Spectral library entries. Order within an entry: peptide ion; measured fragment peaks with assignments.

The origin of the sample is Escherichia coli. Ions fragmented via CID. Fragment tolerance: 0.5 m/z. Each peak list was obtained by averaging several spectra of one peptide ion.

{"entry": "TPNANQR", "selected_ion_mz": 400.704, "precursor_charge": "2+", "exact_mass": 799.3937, "peakList": [[129.3, 4], [156.2, 35], [157.4, 2], [158.3, 3], [171.2, 21, "a2"], [175.3, 13, "y1"], [186.2, 2], [198.7, 3], [199.3, 11], [212.3, 2], [230.3, 3], [258.4, 7], [276.2, 3], [284.1, 3], [284.9, 3], [286.1, 2], [293.1, 6], [295.2, 3, "b3-H2O"], [296.1, 2], [301.7, 12, "y5 2+"], [303.3, 4, "y2"], [310.0, 5], [341.4, 6], [342.5, 3], [350.2, 93, "y6 2+"], [350.9, 30], [355.1, 2], [356.1, 3], [357.3, 9], [361.5, 3], [362.4, 2], [364.6, 3], [365.3, 6], [366.2, 3], [367.3, 5], [369.6, 9], [370.1, 7], [370.9, 4], [374.6, 4], [378.6, 11], [379.6, 5], [382.3, 8], [383.3, 23], [384.2, 13, "b4"], [385.2, 7], [392.0, 100, "precursor-H2O 2+"], [392.9, 24], [393.8, 3], [417.2, 25, "y3"], [418.3, 4, "y3 M+1"], [488.2, 24, "y4"], [489.2, 5, "y4 M+1"], [498.2, 11, "b5"], [499.3, 4, "b5 M+1"], [507.1, 5], [543.3, 6], [585.3, 3, "y5-NH3"], [602.2, 52, "y5"], [603.4, 14], [612.4, 10], [630.3, 29], [631.5, 5], [636.3, 4], [699.3, 4, "y6"]]}
Certainty: 99%

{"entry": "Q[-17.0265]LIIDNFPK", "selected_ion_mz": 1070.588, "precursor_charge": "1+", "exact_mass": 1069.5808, "peakList": [[338.1, 3], [342.2, 2], [343.2, 6], [359.2, 1], [377.2, 2], [391.3, 7], [392.2, 1], [423.0, 3], [427.3, 1], [438.2, 1], [443.2, 2], [445.2, 3], [451.1, 10, "b4"], [452.0, 1, "b4 M+1"], [456.2, 2], [470.1, 1], [471.3, 1], [472.3, 3], [473.2, 1], [488.2, 9, "y4-NH3"], [490.2, 4], [505.3, 36, "y4"], [506.3, 4, "y4 M+1"], [558.3, 1], [566.2, 6], [567.2, 1], [585.3, 3], [586.3, 1], [603.3, 11, "y5-NH3"], [620.4, 9, "y5"], [635.2, 1], [680.2, 8, "b6"], [698.3, 2], [716.4, 4], [733.4, 7], [738.6, 6], [743.9, 1], [764.3, 1], [781.4, 2], [782.3, 2], [809.3, 6], [810.3, 2], [811.4, 1], [827.4, 100, "b7"], [828.3, 13, "b7 M+1"], [829.3, 2], [846.4, 3], [923.1, 2], [923.7, 1], [956.5, 2], [991.7, 3], [992.6, 2], [1025.5, 4], [1028.5, 1], [1034.4, 5], [1035.6, 4], [1043.3, 1], [1049.3, 2], [1050.4, 2], [1051.3, 2], [1052.4, 14, "precursor-H2O"], [1053.5, 35, "precursor-NH3"], [1054.4, 8], [1055.1, 5]]}
Certainty: 99%

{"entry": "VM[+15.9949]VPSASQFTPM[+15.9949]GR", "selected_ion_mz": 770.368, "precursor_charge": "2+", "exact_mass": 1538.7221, "peakList": [[247.2, 11, "b2"], [346.3, 15, "b3"], [412.4, 13], [415.3, 6, "a4"], [476.3, 39, "y4"], [477.3, 6, "y4 M+1"], [557.3, 8], [577.3, 18, "y5"], [589.4, 8], [597.8, 39, "y11 2+"], [598.4, 20], [601.4, 8, "b6"], [612.3, 6], [638.3, 7], [640.5, 6], [647.5, 49, "y12 2+"], [657.2, 11], [664.5, 6], [688.4, 8, "b7"], [689.4, 8], [694.9, 8], [704.4, 16], [705.5, 22], [706.4, 26, "y6-H2O"], [716.5, 10], [717.5, 8], [720.8, 7, "y13 2+"], [722.5, 9], [723.5, 7], [724.4, 22, "y6"], [725.5, 10, "y6 M+1"], [727.6, 10], [729.0, 13], [731.1, 8], [734.5, 6], [738.8, 36], [744.4, 12], [803.5, 7], [816.6, 7, "b8"], [852.7, 17], [853.6, 8], [869.5, 6], [932.6, 18], [939.5, 34, "y8"], [940.6, 10, "y8 M+1"], [945.5, 7, "b9-H2O"], [955.0, 21], [963.6, 12, "b9"], [1007.6, 16], [1010.6, 9, "y9"], [1011.6, 10], [1040.4, 19], [1046.5, 13, "b10-H2O"], [1047.5, 6], [1064.5, 25, "b10"], [1065.6, 9, "b10 M+1"], [1097.6, 6, "y10"], [1136.5, 7], [1183.5, 7], [1194.5, 100, "y11"], [1195.5, 61, "y11 M+1"], [1223.6, 7], [1293.7, 17, "y12"], [1294.7, 12, "y12 M+1"]]}
Certainty: 99%